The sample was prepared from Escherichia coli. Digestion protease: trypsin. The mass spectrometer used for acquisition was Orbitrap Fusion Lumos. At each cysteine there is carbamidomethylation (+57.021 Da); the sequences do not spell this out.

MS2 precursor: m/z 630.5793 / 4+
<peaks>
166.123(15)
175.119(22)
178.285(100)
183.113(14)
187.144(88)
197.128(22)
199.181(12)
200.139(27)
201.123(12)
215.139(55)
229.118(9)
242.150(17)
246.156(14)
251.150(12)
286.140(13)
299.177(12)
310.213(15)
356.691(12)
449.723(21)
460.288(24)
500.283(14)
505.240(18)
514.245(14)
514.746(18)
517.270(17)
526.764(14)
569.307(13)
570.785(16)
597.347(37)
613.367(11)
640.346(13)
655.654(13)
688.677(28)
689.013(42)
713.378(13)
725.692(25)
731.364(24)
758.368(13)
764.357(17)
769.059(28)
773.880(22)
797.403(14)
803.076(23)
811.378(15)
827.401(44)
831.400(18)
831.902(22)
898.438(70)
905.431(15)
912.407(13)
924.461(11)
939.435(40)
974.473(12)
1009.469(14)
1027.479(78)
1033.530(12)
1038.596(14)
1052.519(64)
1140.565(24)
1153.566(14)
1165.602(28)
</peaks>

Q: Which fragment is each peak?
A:
* 175.119 = y1
* 246.156 = y2
* 460.288 = y4
* 597.347 = y5
* 299.177 = y5²⁺
* 356.691 = y6²⁺
* 827.401 = y7
* 898.438 = y8
* 449.723 = y8²⁺
* 1027.479 = y9
* 514.245 = y9²⁺
* 1140.565 = y10
* 570.785 = y10²⁺
* 655.654 = y17³⁺
* 688.677 = y18³⁺
* 731.364 = y19³⁺
* 769.059 = y20³⁺
* 215.139 = b2
* 1009.469 = y9-H2O
* 505.240 = y9-H2O²⁺
* 974.473 = y17-NH3²⁺
* 197.128 = b2-H2O
* 310.213 = b3-H2O
* 187.144 = a2
* 201.123 = internal DL-CO
* 229.118 = internal DL
* 242.150 = internal IQ
* 689.013 = y18³⁺ isotope

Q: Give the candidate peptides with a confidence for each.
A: LTIQVRPPMDDLLEADDHTIAR
Confidence: 99%
Also possible: none

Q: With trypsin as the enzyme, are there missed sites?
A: It has none.